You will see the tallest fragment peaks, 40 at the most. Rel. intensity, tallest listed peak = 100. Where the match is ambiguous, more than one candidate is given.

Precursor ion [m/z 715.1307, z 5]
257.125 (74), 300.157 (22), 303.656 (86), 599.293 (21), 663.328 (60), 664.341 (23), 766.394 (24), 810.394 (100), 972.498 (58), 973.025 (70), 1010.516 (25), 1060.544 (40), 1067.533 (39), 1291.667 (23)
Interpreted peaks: [(810.39, "y7"), (257.13, "int AAN"), (663.33, "y6"), (1067.53, "y10"), (1010.52, "y9"), (599.29, "y11-NH3++")]
Match: AAANESYGYTEDPIVSSDIVGMSFGSLFDATQTK
Estimated probability: 60%
Close rivals: n/a
Neutral mass: 3570.617 Da

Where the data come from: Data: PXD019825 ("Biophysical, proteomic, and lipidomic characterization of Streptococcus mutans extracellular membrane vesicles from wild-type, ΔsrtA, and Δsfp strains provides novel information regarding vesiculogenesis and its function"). Species of origin: Streptococcus mutans serotype C. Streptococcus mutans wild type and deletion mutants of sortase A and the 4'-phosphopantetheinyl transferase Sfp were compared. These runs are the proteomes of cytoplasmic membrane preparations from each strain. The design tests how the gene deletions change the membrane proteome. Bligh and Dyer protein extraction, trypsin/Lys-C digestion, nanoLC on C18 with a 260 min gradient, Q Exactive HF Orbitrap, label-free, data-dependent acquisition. Conditions of this sample: material: cytoplasmic membrane; medium: Terleckyj defined medium; genotype: wild type. Protease for the digest: trypsin. Instrument = Q Exactive HF.